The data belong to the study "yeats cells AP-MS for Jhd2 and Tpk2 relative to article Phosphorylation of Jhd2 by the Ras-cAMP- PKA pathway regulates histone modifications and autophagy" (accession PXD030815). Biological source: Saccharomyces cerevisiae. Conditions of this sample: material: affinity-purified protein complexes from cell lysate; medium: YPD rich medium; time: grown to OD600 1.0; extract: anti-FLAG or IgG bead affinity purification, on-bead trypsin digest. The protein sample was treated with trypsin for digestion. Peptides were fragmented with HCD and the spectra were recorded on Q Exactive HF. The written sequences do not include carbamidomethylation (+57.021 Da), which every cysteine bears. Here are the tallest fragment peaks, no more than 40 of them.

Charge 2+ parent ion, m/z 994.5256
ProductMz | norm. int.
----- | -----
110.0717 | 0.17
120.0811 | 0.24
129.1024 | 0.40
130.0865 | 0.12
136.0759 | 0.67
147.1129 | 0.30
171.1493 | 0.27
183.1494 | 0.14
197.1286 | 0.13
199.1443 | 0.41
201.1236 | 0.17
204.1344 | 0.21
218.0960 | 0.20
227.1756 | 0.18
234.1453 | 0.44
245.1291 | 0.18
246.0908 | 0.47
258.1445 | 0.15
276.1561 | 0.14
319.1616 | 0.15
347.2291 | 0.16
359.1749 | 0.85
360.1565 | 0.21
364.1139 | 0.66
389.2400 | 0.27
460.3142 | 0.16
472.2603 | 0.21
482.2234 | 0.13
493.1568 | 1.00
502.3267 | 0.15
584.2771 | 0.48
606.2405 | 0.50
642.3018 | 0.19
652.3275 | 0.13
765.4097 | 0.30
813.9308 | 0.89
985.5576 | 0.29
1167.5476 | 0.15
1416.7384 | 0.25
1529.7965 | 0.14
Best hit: VVYPPYFHPDVVDLLSK
Estimated probability: 0.99
Runners-up: none
Modifications: none | Error: -4.5 ppm | Backbone bonds with an ion: 8 of 16 | Protein: cAMP-dependent protein kinase type 2 (TPK2, P06245) | Location: 282-298
Annotated peaks: 813.9308 = y14(2+) | 136.0759 = immonium Y | 234.1453 = y2 | 199.1443 = b2 | 129.1024 = y1-H2O | 147.1129 = y1 | 765.4097 = y13(2+) | 985.5576 = y9 | 171.1493 = a2 | 120.0811 = immonium F | 642.3018 = internal PPYFH | 110.0717 = immonium H | 347.2291 = y3 | 460.3142 = y4 | 1529.7965 = y13 | 130.0865 = y1-NH3